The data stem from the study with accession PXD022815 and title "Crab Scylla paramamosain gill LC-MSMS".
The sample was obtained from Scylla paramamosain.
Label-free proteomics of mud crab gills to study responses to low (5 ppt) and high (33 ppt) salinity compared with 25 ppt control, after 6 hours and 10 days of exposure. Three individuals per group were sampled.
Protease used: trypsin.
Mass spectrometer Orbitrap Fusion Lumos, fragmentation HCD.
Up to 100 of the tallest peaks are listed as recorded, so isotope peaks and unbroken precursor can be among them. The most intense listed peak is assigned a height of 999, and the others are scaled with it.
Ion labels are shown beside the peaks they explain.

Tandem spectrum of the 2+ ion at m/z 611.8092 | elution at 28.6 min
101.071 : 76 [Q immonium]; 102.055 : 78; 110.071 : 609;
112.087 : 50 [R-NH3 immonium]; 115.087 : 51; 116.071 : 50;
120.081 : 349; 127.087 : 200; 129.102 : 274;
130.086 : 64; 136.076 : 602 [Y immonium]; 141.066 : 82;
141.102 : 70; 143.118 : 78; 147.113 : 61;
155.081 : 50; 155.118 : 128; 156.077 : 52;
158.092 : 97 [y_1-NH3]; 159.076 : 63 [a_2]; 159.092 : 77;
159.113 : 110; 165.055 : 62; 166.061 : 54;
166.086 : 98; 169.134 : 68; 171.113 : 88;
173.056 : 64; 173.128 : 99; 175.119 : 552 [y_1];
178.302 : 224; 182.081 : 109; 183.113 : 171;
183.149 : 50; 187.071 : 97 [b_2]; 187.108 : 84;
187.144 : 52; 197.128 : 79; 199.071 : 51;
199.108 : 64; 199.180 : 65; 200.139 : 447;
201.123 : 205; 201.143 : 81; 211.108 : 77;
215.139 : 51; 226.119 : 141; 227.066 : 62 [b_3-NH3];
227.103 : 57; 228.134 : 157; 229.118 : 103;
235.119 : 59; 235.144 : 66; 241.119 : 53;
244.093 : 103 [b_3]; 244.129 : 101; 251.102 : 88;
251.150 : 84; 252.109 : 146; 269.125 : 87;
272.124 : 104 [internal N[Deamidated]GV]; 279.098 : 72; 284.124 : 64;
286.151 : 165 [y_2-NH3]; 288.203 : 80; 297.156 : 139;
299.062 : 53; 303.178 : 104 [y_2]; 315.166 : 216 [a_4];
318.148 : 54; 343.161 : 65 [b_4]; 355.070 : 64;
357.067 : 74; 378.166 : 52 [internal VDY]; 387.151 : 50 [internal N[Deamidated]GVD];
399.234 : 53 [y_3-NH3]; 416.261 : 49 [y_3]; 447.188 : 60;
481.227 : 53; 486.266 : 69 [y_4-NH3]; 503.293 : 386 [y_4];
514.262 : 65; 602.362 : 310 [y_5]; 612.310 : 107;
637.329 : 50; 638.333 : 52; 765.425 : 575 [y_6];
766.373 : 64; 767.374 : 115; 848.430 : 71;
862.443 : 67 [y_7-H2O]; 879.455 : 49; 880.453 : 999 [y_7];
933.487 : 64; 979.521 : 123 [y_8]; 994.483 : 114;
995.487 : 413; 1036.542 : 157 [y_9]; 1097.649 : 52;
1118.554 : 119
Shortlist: {"AN[Deamidated]GVDYVSLQR": 0.98}
Modifications: deamidation on N2; Theoretical neutral mass: 1221.5990 Da; Precursor mass error: +4.0 ppm; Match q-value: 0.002; Taxon: Scylla paramamosain; Order not fixed by the main ion series: A1-N2